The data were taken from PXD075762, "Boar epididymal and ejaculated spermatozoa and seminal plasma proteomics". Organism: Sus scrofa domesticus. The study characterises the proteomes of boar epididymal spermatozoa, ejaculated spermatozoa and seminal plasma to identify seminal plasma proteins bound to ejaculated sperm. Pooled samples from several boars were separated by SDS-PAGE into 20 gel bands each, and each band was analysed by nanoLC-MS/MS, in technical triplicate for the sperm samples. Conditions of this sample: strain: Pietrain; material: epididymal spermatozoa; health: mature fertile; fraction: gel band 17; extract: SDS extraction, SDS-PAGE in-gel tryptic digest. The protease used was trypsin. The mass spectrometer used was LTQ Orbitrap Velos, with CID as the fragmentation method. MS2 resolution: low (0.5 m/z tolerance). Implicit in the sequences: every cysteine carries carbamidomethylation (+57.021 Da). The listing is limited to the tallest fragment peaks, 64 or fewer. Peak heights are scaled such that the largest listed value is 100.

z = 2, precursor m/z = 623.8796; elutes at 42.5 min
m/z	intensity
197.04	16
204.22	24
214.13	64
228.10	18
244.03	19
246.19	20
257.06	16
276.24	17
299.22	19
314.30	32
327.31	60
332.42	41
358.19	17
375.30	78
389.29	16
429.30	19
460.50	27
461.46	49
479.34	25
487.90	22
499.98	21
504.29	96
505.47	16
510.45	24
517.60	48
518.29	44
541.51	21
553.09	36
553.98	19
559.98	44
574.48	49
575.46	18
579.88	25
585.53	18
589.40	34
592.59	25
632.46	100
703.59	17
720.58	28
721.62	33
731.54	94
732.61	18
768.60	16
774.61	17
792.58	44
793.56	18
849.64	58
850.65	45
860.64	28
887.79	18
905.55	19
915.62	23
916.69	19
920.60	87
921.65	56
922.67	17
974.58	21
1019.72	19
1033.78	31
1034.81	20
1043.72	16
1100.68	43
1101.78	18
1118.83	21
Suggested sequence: KVNLAELFKGK (confidence 50%); VNLAELFKGKK (confidence 45%)
Neutral mass: 1245.745 Da
Fragment annotation under the best match:
y2: 204.22
b2: 228.10
a3: 314.30
y3: 332.42
y4-H2O: 461.46
y4: 479.34
y9^2: 510.45
y10^2: 559.98
y5: 592.59
y6-H2O: 703.59
y6: 721.62
b7: 768.60
y7-H2O: 774.61
y7: 792.58
y7+i: 793.56
y8: 905.55
b8: 915.62
y9: 1019.72
b9: 1043.72
b10: 1100.68
b10+i: 1101.78
y10: 1118.83